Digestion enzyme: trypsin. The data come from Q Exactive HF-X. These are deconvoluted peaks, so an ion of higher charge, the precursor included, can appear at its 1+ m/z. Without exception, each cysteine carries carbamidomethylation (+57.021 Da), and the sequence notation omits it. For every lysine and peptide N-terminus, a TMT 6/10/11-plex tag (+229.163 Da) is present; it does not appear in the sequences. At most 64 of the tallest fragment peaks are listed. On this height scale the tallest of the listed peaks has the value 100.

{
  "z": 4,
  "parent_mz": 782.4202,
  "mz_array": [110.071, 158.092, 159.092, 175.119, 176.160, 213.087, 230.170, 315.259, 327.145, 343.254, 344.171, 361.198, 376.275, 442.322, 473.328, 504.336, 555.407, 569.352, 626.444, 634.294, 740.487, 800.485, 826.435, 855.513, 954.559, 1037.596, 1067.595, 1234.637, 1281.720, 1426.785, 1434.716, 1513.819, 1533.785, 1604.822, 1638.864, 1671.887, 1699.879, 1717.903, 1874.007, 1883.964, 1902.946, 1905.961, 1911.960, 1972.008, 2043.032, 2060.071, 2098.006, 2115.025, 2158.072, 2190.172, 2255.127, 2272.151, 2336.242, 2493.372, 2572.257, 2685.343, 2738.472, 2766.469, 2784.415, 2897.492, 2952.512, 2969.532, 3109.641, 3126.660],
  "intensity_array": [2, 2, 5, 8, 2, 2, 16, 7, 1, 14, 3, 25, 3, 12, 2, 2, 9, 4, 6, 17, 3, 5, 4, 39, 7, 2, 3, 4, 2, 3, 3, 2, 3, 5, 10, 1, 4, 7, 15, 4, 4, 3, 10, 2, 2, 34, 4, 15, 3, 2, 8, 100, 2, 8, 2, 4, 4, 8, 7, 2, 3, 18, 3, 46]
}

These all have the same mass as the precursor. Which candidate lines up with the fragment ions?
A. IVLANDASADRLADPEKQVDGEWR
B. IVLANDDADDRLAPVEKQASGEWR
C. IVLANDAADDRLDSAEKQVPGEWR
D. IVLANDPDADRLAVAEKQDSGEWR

Select D (IVLANDPDADRLAVAEKQDSGEWR).

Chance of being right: 0.99
Peak assignments: 175.12 y1 | 361.20 y2 | 634.29 y5 | 1234.64 y8 | 1434.72 y10 | 1533.79 y11 | 1604.82 y12 | 1717.90 y13 | 1874.01 y14 | 2060.07 y16 | 2272.15 y18 | 2572.26 y21 | 2685.34 y22 | 2784.42 y23 | 343.25 b1 | 442.32 b2 | 555.41 b3 | 626.44 b4 | 740.49 b5 | 855.51 b6 | 1067.60 b8 | 2493.37 b19 | 2766.47 b22 | 158.09 y1-NH3 | 344.17 y2-NH3 | 1972.01 y15-NH3 | 2043.03 y16-NH3 | 2158.07 y17-NH3 | 2255.13 y18-NH3 | 315.26 a1 | 2738.47 a22 | 3126.66 prec | 213.09 internal-DP | 159.09 imm W | 230.17 tag ion